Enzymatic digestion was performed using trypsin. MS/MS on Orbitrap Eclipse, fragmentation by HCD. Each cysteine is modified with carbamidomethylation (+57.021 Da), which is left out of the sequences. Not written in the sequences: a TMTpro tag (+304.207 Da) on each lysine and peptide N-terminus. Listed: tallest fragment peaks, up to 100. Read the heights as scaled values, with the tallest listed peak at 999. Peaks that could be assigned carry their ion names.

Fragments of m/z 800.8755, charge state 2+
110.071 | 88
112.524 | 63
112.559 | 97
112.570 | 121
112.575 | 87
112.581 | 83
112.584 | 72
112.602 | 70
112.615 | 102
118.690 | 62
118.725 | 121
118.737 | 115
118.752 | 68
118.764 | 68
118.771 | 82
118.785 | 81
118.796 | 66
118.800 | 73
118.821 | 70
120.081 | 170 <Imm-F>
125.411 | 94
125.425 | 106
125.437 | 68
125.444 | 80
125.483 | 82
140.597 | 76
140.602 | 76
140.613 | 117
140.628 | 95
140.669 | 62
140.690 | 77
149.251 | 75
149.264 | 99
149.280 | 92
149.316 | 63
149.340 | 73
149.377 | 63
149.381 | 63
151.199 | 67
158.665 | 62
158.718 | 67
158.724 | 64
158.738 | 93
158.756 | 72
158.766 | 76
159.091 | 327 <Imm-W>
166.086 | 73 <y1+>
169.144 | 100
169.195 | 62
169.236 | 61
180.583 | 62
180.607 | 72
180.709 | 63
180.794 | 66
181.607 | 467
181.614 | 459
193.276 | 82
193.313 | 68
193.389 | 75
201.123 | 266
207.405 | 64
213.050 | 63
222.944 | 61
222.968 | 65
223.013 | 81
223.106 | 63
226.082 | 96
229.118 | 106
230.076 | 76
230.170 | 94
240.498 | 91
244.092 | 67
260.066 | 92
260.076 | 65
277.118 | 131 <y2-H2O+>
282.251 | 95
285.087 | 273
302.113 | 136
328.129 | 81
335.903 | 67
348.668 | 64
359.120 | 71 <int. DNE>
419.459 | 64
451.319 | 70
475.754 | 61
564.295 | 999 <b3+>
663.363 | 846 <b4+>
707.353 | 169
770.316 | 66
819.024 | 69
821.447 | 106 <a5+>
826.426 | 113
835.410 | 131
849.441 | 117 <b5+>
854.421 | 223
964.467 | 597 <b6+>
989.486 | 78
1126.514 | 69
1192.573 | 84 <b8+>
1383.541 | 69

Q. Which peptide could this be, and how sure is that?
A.
1) SGDVWDIDNEF | 99%

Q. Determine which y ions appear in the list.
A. y1.